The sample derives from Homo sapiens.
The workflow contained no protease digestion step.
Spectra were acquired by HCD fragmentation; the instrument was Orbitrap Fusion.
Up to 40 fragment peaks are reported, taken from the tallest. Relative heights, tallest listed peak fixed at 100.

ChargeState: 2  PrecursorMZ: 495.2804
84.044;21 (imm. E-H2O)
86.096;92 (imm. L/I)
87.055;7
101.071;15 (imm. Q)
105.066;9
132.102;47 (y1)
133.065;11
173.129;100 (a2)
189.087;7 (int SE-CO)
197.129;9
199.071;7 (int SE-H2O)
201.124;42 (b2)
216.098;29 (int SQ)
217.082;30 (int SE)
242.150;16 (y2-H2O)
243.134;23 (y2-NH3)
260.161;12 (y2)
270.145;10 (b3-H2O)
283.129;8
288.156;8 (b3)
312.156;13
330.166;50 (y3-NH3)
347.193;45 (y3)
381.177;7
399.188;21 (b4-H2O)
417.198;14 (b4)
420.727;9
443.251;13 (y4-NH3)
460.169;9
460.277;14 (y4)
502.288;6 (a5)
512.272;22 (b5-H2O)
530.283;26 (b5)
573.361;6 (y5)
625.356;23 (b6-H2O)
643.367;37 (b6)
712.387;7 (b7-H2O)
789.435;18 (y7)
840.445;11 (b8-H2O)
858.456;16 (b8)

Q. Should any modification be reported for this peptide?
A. No, there is none to report.

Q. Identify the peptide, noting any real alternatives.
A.
- SLSELLSQL, 99%